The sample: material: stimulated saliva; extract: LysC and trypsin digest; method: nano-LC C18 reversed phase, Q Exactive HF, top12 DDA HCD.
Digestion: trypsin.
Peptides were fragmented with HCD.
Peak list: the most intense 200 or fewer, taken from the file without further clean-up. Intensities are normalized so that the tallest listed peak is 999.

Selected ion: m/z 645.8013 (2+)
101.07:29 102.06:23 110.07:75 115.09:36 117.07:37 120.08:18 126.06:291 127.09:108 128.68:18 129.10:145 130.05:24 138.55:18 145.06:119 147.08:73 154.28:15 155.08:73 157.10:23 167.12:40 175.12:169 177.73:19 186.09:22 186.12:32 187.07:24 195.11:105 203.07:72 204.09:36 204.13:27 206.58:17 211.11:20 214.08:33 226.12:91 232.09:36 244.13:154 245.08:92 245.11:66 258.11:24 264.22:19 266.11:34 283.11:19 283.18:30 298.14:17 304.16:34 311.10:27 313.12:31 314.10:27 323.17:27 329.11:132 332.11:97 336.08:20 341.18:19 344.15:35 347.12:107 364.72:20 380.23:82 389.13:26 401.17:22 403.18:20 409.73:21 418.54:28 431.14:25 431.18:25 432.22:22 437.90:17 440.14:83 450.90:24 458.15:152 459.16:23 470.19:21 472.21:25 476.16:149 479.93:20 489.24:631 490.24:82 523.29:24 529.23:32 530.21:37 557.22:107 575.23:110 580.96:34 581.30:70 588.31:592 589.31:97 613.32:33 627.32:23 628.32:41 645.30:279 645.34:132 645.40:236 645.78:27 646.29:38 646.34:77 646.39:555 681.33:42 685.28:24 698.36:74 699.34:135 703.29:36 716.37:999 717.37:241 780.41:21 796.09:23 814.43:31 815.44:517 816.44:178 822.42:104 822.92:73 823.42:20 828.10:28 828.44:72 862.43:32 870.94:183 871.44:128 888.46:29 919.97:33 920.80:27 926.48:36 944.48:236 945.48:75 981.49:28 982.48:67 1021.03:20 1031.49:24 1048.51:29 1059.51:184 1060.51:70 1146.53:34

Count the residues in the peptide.
Length: 12 residues.

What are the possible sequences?
1. SGSDEVQVGQQ[+0.9840]R	fairly high

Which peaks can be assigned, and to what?
Imm-Q 101.07 | Imm-E 102.06 | a2 117.07 | internal VG-CO 129.10 | b2 145.06 | internal VG 157.10 | y1 175.12 | internal GQ 186.09 | internal SD 203.07 | b3-H2O 214.08 | b3 232.09 | internal DE 245.08 | internal QQ[+0.9840] 258.11 | y2 304.16 | internal SDE-H2O 314.10 | b4-H2O 329.11 | internal SDE 332.11 | internal DEV 344.15 | b4 347.12 | internal GSDE 389.13 | internal SDEV 431.18 | y3 432.22 | b5-H2O 458.15 | b5-H2O iso1 459.16 | y4-NH3 472.21 | b5 476.16 | y4 489.24 | y4 iso1 490.24 | b6-H2O 557.22 | b6 575.23 | y5 588.31 | y5 iso1 589.31 | b7-H2O 685.28 | y6-NH3 699.34 | b7 703.29 | y6 716.37 | y6 iso1 717.37 | y7 815.44 | y7 iso1 816.44 | y8-H2O 926.48 | y8 944.48 | y8 iso1 945.48 | y9 1059.51 | y9 iso1 1060.51 | y10 1146.53

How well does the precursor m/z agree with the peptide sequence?
Since the calculated m/z is 645.7997, the error works out to +2.5 ppm.

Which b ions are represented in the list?
b2, b3, b4, b5, b6 and b7.

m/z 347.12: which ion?
m/z 347.12, ion b4, the first 4 residues (SGSD), charge 1+.